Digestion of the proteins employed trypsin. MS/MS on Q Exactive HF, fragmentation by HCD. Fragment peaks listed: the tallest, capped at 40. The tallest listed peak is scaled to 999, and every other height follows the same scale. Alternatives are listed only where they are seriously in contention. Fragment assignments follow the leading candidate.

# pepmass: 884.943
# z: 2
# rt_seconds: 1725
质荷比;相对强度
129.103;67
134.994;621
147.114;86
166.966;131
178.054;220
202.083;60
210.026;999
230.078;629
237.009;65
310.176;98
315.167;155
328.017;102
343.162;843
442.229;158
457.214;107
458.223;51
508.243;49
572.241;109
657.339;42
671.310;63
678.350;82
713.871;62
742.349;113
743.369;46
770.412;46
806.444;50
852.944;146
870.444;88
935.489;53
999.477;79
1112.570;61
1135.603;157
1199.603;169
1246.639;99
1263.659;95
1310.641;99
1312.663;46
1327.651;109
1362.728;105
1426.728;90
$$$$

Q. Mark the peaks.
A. y1 +K 147.114; y2 +Y 310.176; y3 +M[Oxidation] 457.214; y4 +D 572.241; y5 +V 671.310; y6 +A 742.349; y7 +K 870.444; y8 +E 999.477; y9 +L 1112.570; y10 +S 1199.603; y11 +Q 1327.651; y12 +V 1426.728; y12(2+) 713.871; b2 +ND 230.078; b3 +I 343.162; b4 +V 442.229; b7 +QSL 770.412; y1-H2O 129.103; y4-CH4SO 508.243; y6-CH4SO 678.350; y7-CH4SO 806.444; y8-CH4SO 935.489; y10-CH4SO 1135.603; y11-CH4SO 1263.659; y11-NH3 1310.641; y12-CH4SO 1362.728; a2 202.083; a3 315.167; p-CH4SO(2+) 852.944; internal-QSLE 458.223

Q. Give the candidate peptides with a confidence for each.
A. NDIVQSLEKAVDM[Oxidation]YK (very high)

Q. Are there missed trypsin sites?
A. n = 1; after K9.

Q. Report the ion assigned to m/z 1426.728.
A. Peak at m/z 1426.728, assigned y12: the last 12 residues (VQSLEKAVDMYK), charge 1+.